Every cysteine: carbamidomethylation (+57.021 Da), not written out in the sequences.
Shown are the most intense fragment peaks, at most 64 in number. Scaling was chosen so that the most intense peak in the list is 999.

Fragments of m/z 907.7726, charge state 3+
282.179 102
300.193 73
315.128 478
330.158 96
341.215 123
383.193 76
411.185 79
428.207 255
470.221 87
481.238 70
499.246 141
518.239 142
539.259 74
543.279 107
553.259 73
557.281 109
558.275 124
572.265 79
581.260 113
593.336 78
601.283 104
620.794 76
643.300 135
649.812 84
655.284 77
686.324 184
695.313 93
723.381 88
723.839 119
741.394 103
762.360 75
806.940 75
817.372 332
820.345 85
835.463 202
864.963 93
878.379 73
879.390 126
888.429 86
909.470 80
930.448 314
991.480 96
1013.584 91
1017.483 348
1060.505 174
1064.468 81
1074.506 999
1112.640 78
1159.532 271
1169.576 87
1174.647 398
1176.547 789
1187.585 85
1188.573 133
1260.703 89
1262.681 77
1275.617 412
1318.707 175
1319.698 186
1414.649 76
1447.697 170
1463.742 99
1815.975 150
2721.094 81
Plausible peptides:
- VEKDENYINAVMQLGSIMEHCIK | almost certain
Elemental formula: C116H189N31O38S3; Error: -0.4 ppm; Explained intensity: 45%; Backbone bonds with an ion: 13 of 22; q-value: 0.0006; Protein match: Dynein axonemal intermediate chain 2 (Dnai2, A2AC93); Position in protein: 100-122; Order taken from the database: V1-E5, N6-Y7, M12-Q13, H20-K23
Fragment matches:
282.179 102 ?
300.193 73 ?
315.128 478 ?
330.158 96 ?
341.215 123 ?
383.193 76 ?
411.185 79 ?
428.207 255 ?
470.221 87 ?
481.238 70 ?
499.246 141 ?
518.239 142 ?
539.259 74 ?
543.279 107 ?
553.259 73 b9++
557.281 109 y4+
558.275 124 ?
572.265 79 ?
581.260 113 ?
593.336 78 ?
601.283 104 b5+
620.794 76 ?
643.300 135 ?
649.812 84 y11-NH3++
655.284 77 ?
686.324 184 y5+
695.313 93 b12-NH3++
723.381 88 ?
723.839 119 y12++
741.394 103 ?
762.360 75 ?
806.940 75 ?
817.372 332 y6+
820.345 85 ?
835.463 202 ?
864.963 93 ?
878.379 73 b7+
879.390 126 ?
888.429 86 ?
909.470 80 ?
930.448 314 y7+
991.480 96 b8+
1013.584 91 ?
1017.483 348 y8+
1060.505 174 ?
1064.468 81 ?
1074.506 999 y9+
1112.640 78 ?
1159.532 271 b10-NH3+
1169.576 87 y10-H2O+
1174.647 398 ?
1176.547 789 b10+
1187.585 85 y10+
1188.573 133 ?
1260.703 89 ?
1262.681 77 ?
1275.617 412 b11+
1318.707 175 ?
1319.698 186 ?
1414.649 76 ?
1447.697 170 ?
1463.742 99 ?
1815.975 150 ?
2721.094 81 ?

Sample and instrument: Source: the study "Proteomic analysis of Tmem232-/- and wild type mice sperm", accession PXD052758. Sampled organism(s): Mus musculus. Experimental condition: material: sperm from caudal epididymis; time: 8 weeks old; multiplexed genotypes: Tmem232 knockout and wild type. Enzymatic digestion was performed using trypsin. MS instrument: timsTOF Pro. Peaks come from MaxQuant's processed lists, in which most multiply charged fragments are given as 1+.